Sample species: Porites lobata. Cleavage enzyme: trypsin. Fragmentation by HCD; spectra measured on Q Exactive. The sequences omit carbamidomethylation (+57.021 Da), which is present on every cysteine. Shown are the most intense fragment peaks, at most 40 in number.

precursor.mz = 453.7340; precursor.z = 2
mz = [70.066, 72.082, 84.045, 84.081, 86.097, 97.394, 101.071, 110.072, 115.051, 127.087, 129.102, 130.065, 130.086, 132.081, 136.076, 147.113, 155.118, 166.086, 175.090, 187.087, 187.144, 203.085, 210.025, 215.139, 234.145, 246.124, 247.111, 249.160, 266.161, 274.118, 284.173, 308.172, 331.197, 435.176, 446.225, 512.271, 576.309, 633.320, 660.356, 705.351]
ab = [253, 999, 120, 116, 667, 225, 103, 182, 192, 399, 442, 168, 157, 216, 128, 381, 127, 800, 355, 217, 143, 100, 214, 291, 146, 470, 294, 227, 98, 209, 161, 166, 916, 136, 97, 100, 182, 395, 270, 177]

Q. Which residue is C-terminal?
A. Lysine, symbol K.

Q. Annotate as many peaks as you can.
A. 147.113 y1 +K, 234.145 y2 +S, 331.197 y3 +P, 446.225 y4 +D, 660.356 y6 +TI, 247.111 b2 +VM[+15.9949], 129.102 y1-H2O, 130.086 y1-NH3, 512.271 b5-CH4SO, 70.066 Imm-P, 72.082 Imm-V, 84.081 Imm-K-NH3, 86.097 Imm-L/I

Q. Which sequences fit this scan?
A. VM[+15.9949]TIDPSK
Probability correct: 99%

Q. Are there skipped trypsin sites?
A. None present.

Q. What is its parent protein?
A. Ependymin (PLOB_00028505, A0ABN8RVK4), residues 32 to 39.

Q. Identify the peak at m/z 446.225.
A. Assignment for m/z 446.225: y4, i.e. the last 4 residues (DPSK), charge 1+.

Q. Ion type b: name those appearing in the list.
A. b2.